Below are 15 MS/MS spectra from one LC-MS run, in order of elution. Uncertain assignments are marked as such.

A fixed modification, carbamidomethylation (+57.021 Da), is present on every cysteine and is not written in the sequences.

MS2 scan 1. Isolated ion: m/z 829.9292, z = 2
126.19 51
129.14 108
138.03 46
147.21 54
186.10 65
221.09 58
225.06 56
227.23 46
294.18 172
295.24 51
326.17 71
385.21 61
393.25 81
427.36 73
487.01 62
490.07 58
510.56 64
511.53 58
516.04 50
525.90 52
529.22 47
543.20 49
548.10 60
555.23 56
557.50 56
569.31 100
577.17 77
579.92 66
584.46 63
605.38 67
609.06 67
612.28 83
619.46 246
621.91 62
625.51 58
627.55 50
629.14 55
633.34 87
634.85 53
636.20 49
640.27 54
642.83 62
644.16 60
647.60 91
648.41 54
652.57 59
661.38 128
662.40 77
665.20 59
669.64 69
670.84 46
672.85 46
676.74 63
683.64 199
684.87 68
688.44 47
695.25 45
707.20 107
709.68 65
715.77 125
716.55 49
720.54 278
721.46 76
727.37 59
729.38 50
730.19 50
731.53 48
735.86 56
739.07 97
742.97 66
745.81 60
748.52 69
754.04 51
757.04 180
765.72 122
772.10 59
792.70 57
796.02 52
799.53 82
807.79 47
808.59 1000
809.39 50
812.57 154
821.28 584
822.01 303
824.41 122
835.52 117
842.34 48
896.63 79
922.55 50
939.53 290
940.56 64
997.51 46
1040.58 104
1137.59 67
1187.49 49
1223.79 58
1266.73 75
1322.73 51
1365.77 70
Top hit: (carb)-GQPVRKDDTPEVFK
Confidence: very likely
Also possible: none
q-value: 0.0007; Protein match: Adenylate kinase (adk, A9W4R9); Neutral mass: 1657.844 Da; Order not fixed by the main ion series: G1-Q2, V4-D7
Explained peaks: y1 (147.21); y2 (294.18); y3 (393.25); y5 (619.46); y6 (720.54); y7 (835.52); y12^2 (715.77); b3 (326.17); b7 (824.41); b8 (939.53); b9 (1040.58); b10 (1137.59); b10^2 (569.31); b11 (1266.73); b12 (1365.77); b12^2 (683.64); b13^2 (757.04); y1-H2O (129.14); y12-H2O^2 (707.20); b8-NH3 (922.55); parent-H2O^2 (821.28); y6+i (721.46); b8+i (940.56)

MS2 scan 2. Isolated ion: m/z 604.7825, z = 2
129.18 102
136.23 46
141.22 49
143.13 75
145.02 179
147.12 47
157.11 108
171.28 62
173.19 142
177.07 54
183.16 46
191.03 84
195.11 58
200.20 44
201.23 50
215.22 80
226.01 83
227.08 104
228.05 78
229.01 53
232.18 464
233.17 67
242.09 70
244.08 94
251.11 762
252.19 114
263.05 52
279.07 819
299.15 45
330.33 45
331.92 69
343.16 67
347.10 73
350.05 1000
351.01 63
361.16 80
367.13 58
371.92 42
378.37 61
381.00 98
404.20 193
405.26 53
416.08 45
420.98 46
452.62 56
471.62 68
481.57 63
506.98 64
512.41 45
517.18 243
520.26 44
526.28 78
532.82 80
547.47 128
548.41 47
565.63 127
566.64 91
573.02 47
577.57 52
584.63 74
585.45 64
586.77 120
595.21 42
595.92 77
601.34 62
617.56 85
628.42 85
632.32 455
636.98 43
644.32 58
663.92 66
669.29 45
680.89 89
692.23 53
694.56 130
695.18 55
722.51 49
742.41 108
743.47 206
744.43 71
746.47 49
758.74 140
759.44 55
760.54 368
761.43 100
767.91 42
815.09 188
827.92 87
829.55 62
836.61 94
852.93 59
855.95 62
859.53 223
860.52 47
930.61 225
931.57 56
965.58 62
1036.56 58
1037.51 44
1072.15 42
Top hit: DYAVQDLGN(deam)GR
Confidence: near certain
Also possible: none
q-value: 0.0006; Protein match: Small ribosomal subunit protein uS8 (rpsH, A0A1S1PAI5); Neutral mass: 1207.550 Da; Order not fixed by the main ion series: G10-R11
Explained peaks: y2 (232.18); y3 (347.10); y4 (404.20); y5 (517.18); y6 (632.32); y7 (760.54); y7^2 (381.00); y8 (859.53); y9 (930.61); y10^2 (547.47); b2 (279.07); b3 (350.05); b6 (692.23); y1-H2O (157.11); y2-NH3 (215.22); y7-H2O (742.41); a2 (251.11); imm(Y) (136.23); b3+i (351.01); y4+i (405.26); y7+i (761.43); y8+i (860.52); y9+i (931.57)

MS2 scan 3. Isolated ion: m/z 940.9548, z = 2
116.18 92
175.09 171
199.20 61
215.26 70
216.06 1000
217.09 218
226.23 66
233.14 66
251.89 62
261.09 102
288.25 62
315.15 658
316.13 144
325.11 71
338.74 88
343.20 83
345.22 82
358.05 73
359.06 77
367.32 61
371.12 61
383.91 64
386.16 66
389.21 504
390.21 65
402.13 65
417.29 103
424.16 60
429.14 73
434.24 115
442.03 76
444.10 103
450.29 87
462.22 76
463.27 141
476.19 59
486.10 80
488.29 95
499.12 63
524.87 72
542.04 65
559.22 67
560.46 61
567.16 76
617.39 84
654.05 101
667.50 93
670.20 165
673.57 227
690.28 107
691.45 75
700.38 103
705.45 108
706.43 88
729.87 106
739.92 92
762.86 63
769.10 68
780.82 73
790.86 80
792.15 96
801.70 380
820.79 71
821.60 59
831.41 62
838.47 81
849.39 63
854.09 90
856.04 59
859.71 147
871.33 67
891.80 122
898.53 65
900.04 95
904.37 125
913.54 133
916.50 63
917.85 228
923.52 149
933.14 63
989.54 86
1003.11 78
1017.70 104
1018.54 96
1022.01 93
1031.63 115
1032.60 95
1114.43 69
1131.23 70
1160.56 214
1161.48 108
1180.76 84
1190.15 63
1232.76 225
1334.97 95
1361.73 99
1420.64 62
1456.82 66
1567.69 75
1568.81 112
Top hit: SQVFSTAEDN(deam)QNAVTIR
Confidence: very likely
Also possible: SQVFSTAEDNQ(deam)NAVTIR - long shot
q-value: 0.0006; Protein match: Chaperone protein DnaK (dnaK, A9W6R7); Neutral mass: 1879.895 Da; Order not fixed by the main ion series: S1-Q2, S5-A7, Q11-N12
Explained peaks for the first candidate: y1 (175.09); y2 (288.25); y3 (389.21); y4 (488.29); y5 (559.22); y7 (801.70); y8 (916.50); y9 (1031.63); y10 (1160.56); b2 (216.06); b3 (315.15); b4 (462.22); y8-H2O (898.53); b2-NH3 (199.20); a4 (434.24); y3+i (390.21); y9+i (1032.60); y10+i (1161.48)

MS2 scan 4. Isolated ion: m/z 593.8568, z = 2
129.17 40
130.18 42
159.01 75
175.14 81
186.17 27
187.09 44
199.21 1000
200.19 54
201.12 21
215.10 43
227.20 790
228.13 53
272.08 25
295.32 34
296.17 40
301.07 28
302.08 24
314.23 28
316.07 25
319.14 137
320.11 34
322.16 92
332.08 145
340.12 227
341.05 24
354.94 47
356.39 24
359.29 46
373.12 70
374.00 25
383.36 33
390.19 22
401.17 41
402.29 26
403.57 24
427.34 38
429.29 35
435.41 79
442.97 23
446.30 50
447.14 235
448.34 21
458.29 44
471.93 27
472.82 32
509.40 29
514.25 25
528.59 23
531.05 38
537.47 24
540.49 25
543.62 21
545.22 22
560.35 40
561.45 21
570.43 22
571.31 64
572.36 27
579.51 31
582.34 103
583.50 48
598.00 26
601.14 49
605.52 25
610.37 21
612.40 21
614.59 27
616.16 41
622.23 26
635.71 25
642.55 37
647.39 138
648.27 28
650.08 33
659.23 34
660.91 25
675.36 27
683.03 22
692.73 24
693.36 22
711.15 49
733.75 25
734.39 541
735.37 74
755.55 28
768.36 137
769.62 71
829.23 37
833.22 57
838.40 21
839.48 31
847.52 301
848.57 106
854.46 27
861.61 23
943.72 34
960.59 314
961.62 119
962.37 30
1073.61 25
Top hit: IIIISSIN(deam)GQK
Confidence: very likely
Also possible: none
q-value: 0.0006; Neutral mass: 1185.699 Da; Order not fixed by the main ion series: G9-K11
Explained peaks: y3 (332.08); y4 (447.14); y5 (560.35); y6 (647.39); y7 (734.39); y8 (847.52); y9 (960.59); y10 (1073.61); b2 (227.20); b3 (340.12); b5 (540.49); y1-H2O (129.17); y3-H2O (314.23); b3-H2O (322.16); b4-H2O (435.41); a2 (199.21); y4+i (448.34); y6+i (648.27); y7+i (735.37); y8+i (848.57); y9+i (961.62)

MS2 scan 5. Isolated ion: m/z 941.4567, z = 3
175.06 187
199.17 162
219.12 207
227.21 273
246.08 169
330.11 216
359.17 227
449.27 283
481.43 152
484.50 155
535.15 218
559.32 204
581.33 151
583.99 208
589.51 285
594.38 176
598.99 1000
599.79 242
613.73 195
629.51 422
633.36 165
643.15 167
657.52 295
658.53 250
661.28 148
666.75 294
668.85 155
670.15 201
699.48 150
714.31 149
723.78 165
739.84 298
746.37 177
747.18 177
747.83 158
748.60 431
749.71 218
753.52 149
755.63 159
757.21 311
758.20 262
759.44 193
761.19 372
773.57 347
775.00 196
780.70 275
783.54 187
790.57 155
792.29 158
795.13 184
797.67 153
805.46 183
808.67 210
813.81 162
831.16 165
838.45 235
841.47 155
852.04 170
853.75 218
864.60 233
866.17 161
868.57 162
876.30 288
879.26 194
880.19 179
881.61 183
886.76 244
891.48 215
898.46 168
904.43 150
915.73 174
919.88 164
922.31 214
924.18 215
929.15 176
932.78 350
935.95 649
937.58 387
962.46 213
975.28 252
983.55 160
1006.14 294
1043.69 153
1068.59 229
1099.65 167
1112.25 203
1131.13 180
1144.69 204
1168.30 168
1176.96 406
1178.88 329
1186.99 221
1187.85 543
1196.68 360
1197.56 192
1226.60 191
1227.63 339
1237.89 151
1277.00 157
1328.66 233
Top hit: MSETPPDRLSVNPNSPYYDEAVLAR via the M+1 peak
Confidence: likely
Also possible: MSETPPDRLSVN(deam)PNSPYYDEAVLAR - long shot
Protein match: DUF3297 family protein (BK022_07320, A0A1S1P7L2); Neutral mass: 2821.348 Da (M+1 peak)
Explained peaks for the first candidate: y1 (175.06); y2 (246.08); y3 (359.17); y7 (773.57); y9 (1099.65); y10 (1196.68); y10^2 (598.99); y12^2 (699.48); y22^2 (1237.89); b2 (219.12); b4 (449.27); b14-H2O^2 (761.19); b3-H2O or y6^2 (330.11); y10+i (1197.56)

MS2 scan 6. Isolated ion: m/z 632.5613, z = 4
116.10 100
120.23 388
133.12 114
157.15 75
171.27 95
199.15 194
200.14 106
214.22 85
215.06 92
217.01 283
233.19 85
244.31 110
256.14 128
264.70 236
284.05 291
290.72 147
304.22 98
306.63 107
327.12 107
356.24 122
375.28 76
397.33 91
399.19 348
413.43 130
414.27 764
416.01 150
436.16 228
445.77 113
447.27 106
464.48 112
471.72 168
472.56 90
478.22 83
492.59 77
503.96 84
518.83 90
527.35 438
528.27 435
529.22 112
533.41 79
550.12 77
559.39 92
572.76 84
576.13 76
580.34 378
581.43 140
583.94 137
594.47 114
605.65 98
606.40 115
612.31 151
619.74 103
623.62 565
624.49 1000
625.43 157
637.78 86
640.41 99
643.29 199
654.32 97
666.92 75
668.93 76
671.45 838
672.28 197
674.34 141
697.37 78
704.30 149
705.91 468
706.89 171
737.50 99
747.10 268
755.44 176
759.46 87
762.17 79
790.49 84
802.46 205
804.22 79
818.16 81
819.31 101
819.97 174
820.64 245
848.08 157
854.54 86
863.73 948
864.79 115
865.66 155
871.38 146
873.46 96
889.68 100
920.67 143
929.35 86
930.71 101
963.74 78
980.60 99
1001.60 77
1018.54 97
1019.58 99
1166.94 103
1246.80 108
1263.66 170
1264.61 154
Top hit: (carb)-RVDPCMSEVFPWDKIPAAHTK
Confidence: very likely
Also possible: none
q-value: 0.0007; Protein match: Alcohol dehydrogenase (adhA, Q49134); Neutral mass: 2526.216 Da; Order not fixed by the main ion series: R1-D3, P4-C5, A17-K21
Explained peaks: y5 (527.35); y6 (624.49); y7 (737.50); y8 (865.66); y9 (980.60); y10^2 (583.94); y11 (1263.66); y12^2 (705.91); y14^2 (819.97); y15^2 (863.73); y15^3 (576.13); y16^2 (929.35); b3 (414.27); b5 (671.45); b6 (802.46); b8 (1018.54); b9^2 (559.39); y6-H2O (606.40); y9-NH3 (963.74); b5-NH3 (654.32); b7-H2O (871.38); y11-H2O^2 or b10-H2O^2 (623.62); imm(F) (120.23); y6+i (625.43); b5+i (672.28)

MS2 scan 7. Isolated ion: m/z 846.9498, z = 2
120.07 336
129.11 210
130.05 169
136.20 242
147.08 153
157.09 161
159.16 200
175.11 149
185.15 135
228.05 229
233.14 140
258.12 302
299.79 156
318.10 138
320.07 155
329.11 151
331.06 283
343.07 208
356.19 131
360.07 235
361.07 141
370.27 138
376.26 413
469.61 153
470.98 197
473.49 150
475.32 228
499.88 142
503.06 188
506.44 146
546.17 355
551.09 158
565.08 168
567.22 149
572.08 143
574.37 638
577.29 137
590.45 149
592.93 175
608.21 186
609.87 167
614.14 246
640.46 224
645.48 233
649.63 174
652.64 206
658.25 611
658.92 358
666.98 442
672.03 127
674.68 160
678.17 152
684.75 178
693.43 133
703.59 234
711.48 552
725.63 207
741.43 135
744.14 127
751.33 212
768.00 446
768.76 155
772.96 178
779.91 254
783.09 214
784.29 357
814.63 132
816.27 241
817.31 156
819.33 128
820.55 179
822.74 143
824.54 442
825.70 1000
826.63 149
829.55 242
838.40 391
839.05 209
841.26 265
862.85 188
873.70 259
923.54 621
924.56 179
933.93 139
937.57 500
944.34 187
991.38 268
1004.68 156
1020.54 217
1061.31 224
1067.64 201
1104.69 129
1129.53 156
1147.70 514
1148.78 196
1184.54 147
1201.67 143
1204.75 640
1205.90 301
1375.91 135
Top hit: (carb)-DSDQGPILLHVVTQK
Confidence: very likely
Also possible: none
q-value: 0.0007; Protein match: 1-deoxy-D-xylulose-5-phosphate synthase (dxs, A0A2N9ATQ0); Neutral mass: 1691.885 Da; Order not fixed by the main ion series: S2-D3, P6-I7, T13-Q14
Explained peaks: y1 (147.08); y3 (376.26); y4 (475.32); y5 (574.37); y6 (711.48); y7 (824.54); y8 (937.57); y10 (1147.70); y11 (1204.75); y12^2 (666.98); y14^2 (768.00); b1 (159.16); b3 (361.07); b5 (546.17); y1-H2O (129.11); y2-NH3 (258.12); y6-H2O (693.43); b2-H2O (228.05); b3-H2O (343.07); y10+i (1148.78); y11+i (1205.90)

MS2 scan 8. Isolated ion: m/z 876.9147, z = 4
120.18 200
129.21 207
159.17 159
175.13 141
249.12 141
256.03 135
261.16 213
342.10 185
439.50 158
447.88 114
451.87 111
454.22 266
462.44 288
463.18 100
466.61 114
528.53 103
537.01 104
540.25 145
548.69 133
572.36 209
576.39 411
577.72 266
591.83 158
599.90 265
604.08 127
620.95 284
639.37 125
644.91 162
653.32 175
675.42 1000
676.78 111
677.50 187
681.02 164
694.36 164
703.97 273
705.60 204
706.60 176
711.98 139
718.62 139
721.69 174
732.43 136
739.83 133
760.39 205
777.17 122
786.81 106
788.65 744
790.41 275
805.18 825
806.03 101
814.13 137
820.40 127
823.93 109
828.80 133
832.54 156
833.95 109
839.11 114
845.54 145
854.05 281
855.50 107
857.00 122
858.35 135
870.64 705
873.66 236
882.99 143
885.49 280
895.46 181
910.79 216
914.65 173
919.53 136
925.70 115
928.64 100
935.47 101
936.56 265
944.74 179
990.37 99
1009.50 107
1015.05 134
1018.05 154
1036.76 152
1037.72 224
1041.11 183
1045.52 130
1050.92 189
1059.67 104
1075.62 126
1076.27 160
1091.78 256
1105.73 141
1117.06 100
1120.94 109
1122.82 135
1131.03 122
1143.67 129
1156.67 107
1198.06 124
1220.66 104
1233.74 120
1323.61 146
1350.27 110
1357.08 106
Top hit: SVKDIKEQDVYMGDMPLMTDN(deam)GTFIVNGTER
Confidence: long shot
Also possible: SVKDIKEQ(deam)DVYMGDMPLMTDNGTFIVNGTER - long shot
Neutral mass: 3503.630 Da
Explained peaks for the first candidate: y1 (175.13); y4 (462.44); y5 (576.39); y6 (675.42); y7 (788.65); y8 (935.47); y9 (1036.76); y12 (1323.61); b8 (928.64); b15^2 (870.64); b18^2 (1041.11); a2 (159.17); b14^2 or b21^3 (805.18); b19^2 or y20-H2O^2 (1091.78); imm(F) (120.18)

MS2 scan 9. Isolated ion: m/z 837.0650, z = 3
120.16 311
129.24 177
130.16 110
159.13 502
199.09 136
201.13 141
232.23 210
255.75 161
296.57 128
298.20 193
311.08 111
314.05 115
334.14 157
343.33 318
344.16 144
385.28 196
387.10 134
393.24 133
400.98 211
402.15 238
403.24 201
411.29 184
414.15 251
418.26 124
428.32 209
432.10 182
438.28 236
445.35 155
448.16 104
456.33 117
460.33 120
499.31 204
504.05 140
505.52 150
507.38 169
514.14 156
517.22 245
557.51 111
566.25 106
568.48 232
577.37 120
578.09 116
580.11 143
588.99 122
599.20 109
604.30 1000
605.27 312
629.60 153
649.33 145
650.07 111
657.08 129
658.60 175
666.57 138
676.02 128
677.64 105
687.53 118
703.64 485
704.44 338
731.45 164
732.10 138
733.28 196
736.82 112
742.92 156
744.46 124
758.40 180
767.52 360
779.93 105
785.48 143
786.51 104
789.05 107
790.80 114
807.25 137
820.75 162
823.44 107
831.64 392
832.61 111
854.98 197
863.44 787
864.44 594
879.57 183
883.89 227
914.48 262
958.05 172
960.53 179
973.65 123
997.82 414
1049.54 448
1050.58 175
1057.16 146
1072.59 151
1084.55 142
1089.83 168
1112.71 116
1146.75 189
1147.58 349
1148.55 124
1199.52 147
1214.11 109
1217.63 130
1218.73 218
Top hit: IREDATVEN(deam)GLNFWCVSDNLR
Confidence: very likely
Also possible: none
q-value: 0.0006; Neutral mass: 2508.173 Da; Order not fixed by the main ion series: I1-V7, N9-L11, N12-F13, C15-V16, N19-R21
Explained peaks: y3 (402.15); y4 (517.22); y5 (604.30); y7 (863.44); y8 (1049.54); b7 (785.48); b7^2 (393.24); b8 (914.48); b11 (1199.52); y3-NH3 (385.28); y4-H2O (499.31); b7-H2O (767.52); imm(F) (120.16); imm(W) (159.13); y5+i (605.27); y8+i (1050.58)

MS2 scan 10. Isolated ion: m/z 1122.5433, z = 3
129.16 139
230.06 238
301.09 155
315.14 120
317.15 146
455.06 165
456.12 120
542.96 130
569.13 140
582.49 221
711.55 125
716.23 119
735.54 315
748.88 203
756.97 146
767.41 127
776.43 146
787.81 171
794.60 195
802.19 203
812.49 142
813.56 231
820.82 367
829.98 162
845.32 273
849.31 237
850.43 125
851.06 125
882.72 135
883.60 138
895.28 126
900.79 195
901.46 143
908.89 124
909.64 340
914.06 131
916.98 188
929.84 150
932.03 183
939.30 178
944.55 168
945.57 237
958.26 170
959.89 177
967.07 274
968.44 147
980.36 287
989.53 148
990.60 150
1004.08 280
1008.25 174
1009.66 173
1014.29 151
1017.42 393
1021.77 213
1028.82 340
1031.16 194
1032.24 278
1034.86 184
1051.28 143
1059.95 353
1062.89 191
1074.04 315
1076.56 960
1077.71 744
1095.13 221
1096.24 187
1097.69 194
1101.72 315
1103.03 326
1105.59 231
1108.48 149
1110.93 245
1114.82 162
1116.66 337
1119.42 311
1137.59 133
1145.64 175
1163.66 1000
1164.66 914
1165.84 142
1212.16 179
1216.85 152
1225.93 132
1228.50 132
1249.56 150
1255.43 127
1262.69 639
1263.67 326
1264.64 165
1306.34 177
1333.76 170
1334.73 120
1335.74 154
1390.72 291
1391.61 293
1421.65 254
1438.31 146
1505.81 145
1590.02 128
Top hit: none found
Neutral mass: 3364.608 Da

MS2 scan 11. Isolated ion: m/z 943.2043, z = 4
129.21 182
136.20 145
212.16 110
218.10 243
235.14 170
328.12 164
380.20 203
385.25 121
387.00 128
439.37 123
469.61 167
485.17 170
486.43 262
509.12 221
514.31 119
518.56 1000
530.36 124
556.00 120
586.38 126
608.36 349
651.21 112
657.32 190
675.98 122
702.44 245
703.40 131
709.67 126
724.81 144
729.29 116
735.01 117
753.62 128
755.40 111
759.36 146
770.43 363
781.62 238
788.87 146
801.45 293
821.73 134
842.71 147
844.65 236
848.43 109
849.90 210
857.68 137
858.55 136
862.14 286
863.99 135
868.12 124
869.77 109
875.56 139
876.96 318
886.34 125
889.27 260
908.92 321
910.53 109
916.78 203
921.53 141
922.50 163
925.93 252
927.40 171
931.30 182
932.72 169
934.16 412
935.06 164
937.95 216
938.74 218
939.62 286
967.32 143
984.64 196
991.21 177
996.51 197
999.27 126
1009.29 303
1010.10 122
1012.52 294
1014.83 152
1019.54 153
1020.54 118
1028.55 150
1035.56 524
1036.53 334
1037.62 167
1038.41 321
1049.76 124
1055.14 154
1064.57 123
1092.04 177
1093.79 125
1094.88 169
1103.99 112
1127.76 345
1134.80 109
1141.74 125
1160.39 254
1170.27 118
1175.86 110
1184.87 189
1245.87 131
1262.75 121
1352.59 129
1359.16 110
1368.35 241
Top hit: TDYVEKPEEAKLIESAVN(deam)GMLTSLDPHSSYMDAK
Confidence: very likely
Also possible: TDYVEKPEEAKLIESAVNGMLTSLDPHSSYMDAK via the M+1 peak - long shot
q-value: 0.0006; Protein match: Peptidase S41 (BK022_26465, A0A1S1NZK6); Neutral mass: 3768.788 Da; Order not fixed by the main ion series: T1-Y3, V4-E5, K6-L12, E14-V17, M20-L21, T22-D25, P26-H27, S28-D32, A33-K34
Explained peaks for the first candidate: y2 (218.10); y7 (801.45); y9 (1035.56); y9^2 (518.56); y16^2 (876.96); y17^2 (934.16); y21^2 (1127.76); b3 (380.20); b5 (608.36); b12^2 (702.44); b18^2 (1009.29); b19^2 (1038.41); b21^2 (1160.39); b25^2 (1368.35); y1-H2O (129.21); imm(Y) (136.20); y9+i (1036.53)

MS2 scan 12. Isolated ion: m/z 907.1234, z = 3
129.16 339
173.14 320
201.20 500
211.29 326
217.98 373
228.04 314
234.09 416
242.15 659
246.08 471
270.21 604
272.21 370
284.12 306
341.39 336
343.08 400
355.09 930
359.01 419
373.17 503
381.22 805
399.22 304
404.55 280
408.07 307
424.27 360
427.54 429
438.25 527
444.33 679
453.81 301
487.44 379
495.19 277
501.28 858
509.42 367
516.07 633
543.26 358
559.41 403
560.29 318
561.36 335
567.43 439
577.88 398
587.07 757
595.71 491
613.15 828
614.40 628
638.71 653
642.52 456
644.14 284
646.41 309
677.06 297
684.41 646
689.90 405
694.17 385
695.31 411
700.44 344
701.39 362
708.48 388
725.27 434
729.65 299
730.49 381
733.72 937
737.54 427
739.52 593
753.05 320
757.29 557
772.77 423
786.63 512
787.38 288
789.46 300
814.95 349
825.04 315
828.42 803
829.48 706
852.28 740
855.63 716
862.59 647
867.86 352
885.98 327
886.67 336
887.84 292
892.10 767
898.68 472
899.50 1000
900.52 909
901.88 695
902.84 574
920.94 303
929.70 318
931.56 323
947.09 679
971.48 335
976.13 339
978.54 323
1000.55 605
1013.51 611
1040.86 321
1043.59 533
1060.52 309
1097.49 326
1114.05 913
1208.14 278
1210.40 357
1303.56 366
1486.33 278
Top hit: TATIASSSTIDAAITSLNTAAGSTMFSK via the M+1 peak
Confidence: very likely
Also possible: none
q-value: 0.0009; Neutral mass: 2718.348 Da (M+1 peak); Order not fixed by the main ion series: T1-A2, T3-I14, T15-T19, T24-M25, S27-K28
Explained peaks: y2 (234.09); y3 (381.22); y5 (613.15); y6 (700.44); y7 (757.29); y8 (828.42); y9 (899.50); y14^2 (708.48); b2 (173.14); b14 (1303.56); y4-NH3 (495.19); a3 (246.08); y10 or y20^2 (1000.55)

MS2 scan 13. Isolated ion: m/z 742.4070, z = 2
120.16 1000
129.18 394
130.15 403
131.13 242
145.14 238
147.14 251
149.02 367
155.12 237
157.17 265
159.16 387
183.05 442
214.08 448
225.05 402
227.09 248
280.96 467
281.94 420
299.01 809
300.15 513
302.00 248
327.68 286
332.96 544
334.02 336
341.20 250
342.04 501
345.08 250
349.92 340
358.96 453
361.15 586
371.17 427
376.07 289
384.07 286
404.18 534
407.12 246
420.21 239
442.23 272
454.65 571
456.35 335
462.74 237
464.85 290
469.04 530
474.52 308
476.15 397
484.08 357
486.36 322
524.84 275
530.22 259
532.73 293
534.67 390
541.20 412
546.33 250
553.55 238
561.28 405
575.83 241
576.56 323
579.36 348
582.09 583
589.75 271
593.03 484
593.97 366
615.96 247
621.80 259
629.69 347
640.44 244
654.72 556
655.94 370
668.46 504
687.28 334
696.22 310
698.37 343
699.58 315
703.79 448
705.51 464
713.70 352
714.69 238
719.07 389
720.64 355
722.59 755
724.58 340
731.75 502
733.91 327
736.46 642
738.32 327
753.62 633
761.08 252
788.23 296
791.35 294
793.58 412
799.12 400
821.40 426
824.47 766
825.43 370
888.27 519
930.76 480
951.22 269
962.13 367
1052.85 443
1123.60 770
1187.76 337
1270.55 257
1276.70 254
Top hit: (carb)-GLFADLAIVHAWK
Confidence: very likely
Also possible: none
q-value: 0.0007; Neutral mass: 1482.799 Da; Order not fixed by the main ion series: G1-L2, A4-L6, A11-W12
Explained peaks: y1 (147.14); y3 (404.18); y4 (541.20); y5 (640.44); y6 (753.62); y7 (824.47); y10 (1123.60); y11 (1270.55); b2 (214.08); b3 (361.15); b5-NH3 (530.22); imm(F) (120.16); imm(W) (159.16); y7+i (825.43)

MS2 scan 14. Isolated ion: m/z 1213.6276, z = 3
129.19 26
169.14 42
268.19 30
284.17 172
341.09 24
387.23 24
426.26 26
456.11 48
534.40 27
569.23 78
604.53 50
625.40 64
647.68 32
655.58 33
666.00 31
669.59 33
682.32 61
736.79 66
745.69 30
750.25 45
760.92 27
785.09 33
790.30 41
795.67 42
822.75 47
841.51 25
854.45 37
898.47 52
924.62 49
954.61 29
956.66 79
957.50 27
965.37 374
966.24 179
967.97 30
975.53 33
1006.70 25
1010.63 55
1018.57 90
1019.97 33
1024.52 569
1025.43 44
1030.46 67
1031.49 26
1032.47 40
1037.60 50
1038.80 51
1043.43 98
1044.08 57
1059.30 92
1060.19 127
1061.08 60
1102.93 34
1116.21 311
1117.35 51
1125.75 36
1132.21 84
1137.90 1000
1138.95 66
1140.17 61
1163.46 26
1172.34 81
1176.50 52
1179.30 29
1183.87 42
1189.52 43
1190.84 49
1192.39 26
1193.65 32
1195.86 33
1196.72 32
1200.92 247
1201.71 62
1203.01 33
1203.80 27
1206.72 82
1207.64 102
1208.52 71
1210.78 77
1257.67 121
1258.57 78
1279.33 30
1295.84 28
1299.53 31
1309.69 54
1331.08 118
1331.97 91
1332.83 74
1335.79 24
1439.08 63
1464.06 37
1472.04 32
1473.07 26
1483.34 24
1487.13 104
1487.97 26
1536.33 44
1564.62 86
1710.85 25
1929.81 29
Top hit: no reliable match
Neutral mass: 3637.861 Da

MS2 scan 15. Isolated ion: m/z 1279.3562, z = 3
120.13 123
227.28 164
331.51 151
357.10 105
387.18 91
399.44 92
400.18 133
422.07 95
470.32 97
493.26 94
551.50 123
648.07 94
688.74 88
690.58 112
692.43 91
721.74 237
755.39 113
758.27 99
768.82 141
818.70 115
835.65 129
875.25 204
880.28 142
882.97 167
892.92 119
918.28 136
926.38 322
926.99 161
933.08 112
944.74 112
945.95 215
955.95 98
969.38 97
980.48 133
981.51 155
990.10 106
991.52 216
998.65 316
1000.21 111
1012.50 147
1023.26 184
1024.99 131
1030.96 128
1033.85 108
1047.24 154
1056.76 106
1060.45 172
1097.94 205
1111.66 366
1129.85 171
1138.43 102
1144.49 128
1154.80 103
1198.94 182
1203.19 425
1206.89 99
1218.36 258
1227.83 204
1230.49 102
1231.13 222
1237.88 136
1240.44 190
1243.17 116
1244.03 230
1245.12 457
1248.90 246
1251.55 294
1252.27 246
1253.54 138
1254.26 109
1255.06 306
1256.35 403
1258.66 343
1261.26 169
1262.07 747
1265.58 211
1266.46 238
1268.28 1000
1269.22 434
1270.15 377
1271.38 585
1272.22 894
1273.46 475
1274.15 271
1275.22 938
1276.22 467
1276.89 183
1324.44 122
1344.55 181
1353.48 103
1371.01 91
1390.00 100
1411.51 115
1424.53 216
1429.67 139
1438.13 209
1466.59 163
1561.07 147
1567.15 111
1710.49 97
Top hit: TTTAINLGTALAAIGEQVLVIDLDPQGNASTGLGIDRR via the M+1 peak
Confidence: toss-up
Also possible: TTTAIN(deam)LGTALAAIGEQVLVIDLDPQGNASTGLGIDRR - long shot
Neutral mass: 3835.047 Da (M+1 peak)
Explained peaks for the first candidate: y13 (1344.55); y16^2 (835.65); y24^2 (1262.07); y27^2 (1390.00); y27^3 (926.99); y31^2 (1561.07); b4-H2O (357.10); b5-H2O (470.32); b8-NH3 (755.39); b12-NH3 (1111.66)

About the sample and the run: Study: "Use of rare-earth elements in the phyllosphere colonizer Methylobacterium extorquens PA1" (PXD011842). The sample was prepared from Methylorubrum extorquens PA1. Recorded for this sample: strain: PA1; material: bacterial cells. Enzyme: trypsin. Measured on Orbitrap Fusion (HCD). Fragments were measured at unit resolution, so match them within 0.5 m/z.